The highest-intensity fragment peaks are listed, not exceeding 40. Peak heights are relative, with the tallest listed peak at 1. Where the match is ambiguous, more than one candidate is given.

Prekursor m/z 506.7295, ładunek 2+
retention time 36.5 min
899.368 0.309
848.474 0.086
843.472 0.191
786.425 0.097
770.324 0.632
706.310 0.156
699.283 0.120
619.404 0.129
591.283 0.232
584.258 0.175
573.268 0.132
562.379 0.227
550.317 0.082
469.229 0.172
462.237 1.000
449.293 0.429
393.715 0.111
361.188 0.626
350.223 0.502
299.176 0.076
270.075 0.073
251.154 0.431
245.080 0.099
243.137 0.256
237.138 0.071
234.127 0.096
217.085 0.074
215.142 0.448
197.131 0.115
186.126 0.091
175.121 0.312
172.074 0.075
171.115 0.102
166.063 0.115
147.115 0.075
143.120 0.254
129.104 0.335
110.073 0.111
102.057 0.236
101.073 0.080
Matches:
1. IEADDYMR [99%]
Modified residues: none
Theoretical neutral mass: 1011.4331 Da
Precursor mass error: +11.2 ppm
Matched intensity: 30%
Cleavages seen: 6 of 7
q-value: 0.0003
Assignments:
E immonium: 102.06
y1: 175.12
a2: 215.14
b2: 243.14
y3: 469.23
y4: 584.26
y5: 699.28
y6: 770.32
y7: 899.37

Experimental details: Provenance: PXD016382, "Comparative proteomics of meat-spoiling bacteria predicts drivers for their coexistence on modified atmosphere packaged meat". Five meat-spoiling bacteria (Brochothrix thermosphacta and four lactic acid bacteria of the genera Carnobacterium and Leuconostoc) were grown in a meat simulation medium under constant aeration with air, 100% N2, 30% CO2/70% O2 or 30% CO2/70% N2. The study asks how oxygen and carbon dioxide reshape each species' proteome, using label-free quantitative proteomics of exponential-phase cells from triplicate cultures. The sample: material: bacterial cells; medium: meat simulation medium; time: exponential growth phase. Proteolytic enzyme: trypsin. Setup: Q Exactive HF-X, HCD.